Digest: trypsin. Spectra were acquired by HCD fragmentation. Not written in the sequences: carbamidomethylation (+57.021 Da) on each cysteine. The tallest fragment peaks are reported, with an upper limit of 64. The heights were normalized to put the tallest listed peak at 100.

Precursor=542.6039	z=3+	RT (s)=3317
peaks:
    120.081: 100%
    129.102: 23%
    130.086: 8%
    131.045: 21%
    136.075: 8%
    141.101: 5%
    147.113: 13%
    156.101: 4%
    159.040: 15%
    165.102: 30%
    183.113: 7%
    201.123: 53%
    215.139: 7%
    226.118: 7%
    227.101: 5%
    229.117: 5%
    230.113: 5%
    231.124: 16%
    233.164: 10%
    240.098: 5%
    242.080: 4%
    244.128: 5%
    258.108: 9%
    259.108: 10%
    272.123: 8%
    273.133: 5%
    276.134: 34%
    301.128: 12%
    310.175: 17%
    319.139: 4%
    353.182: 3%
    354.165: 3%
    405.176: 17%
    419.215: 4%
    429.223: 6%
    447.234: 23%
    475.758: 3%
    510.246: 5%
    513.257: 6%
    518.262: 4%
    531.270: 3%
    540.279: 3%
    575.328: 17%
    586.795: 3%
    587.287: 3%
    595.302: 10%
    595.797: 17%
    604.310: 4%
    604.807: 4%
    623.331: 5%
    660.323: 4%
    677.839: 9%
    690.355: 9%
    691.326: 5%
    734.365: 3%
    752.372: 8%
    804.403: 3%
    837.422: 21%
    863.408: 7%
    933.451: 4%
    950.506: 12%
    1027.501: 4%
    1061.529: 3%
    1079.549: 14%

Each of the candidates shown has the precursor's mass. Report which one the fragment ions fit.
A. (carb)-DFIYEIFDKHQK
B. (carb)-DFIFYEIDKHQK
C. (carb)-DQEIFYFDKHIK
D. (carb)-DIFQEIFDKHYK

Option: D; peptide: (carb)-DIFQEIFDKHYK.

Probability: 99%
Assigned peaks: y1+ = 147.113, y2+ = 310.175, y3+ = 447.234, y4+ = 575.328, y5+ = 690.355, y6+ = 837.422, y6++ = 419.215, y7+ = 950.506, y7++ = 475.758, y8+ = 1079.549, y8++ = 540.279, y9++ = 604.310, y10++ = 677.839, b1+ = 159.040, b2+ = 272.123, y1-H2O+ = 129.102, y1-NH3+ = 130.086, y3-H2O+ = 429.223, y8-H2O+ = 1061.529, y8-H2O++ = 531.270, y9-H2O++ = 595.302, y9-NH3++ = 595.797, a1+ = 131.045, a2+ = 244.128, int. QE-CO = 230.113, int. QE-H2O = 240.098, int. QE = 258.108, int. HY-CO = 273.133, int. FQ = 276.134, int. HY = 301.128, int. FQE = 405.176, int. IFQE = 518.262, immonium F = 120.081, immonium Y = 136.075, y9++ isotope = 604.807